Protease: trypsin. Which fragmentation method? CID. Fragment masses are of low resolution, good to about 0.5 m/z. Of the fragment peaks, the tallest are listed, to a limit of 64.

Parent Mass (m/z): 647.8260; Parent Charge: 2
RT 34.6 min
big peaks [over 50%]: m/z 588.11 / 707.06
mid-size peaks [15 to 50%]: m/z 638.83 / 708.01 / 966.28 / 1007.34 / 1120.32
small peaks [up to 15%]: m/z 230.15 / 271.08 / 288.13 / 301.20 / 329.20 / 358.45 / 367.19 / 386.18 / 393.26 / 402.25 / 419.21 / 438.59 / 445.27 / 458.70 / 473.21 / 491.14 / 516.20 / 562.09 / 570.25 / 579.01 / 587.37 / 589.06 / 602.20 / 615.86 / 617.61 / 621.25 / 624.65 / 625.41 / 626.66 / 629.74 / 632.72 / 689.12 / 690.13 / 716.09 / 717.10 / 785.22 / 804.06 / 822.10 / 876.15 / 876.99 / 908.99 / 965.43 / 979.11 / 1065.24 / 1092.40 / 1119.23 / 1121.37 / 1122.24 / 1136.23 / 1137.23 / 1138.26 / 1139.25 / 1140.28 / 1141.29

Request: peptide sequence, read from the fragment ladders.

Precursor: m/z 647.8260; charge: 2+; neutral mass: 1293.637 Da.

The y series is read from the C-terminus and starts from water plus a proton (19.018):
y? 419.21: +400.19 = a gap (residues unknown)
y? 579.01: +159.80 = C(+57.02)
y? 707.06: +128.05 = Q
y? 822.10: +115.04 = D
y? 966.28: +144.18 = possibly G + S (order not shown)
Subtract the last y ion from the whole peptide (MH+): 328.36 = V with the terminal +229.16

From the N-terminus, the b series, with one proton (1.007) as its origin:
b1 329.20: +328.19 = V with the terminal +229.16
b2 386.18: +56.98 = G
b3 473.21: +87.03 = S
b4 588.11: +114.90 = D
b5 716.09: +127.98 = Q
b6 876.15: +160.06 = C(+57.02)
b7 1007.34: +131.19 = M
b8 1120.32: +112.98 = L/I
Delta mass, final b ion to full peptide (MH+ minus water): 156.31 = R

Matched to [TMT6plex]-VGSDQC[Carbamidomethyl]MLR, 1293.637 Da calc. The ladders do not distinguish L from I.

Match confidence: 99%
Identified fragments: 301.20 a1 | 329.20 b1 | 386.18 b2 | 419.21 y3 | 473.21 b3 | 579.01 y4 | 588.11 b4 | 589.06 b4 iso1 | 638.83 p-H2O^2 | 689.12 y5-H2O | 690.13 y5-NH3 | 707.06 y5 | 708.01 y5 iso1 | 716.09 b5 | 717.10 b5 iso1 | 822.10 y6 | 876.15 b6 | 876.99 b6 iso1 | 966.28 y8 | 1007.34 b7 | 1092.40 a8 | 1120.32 b8 | 1121.37 b8 iso1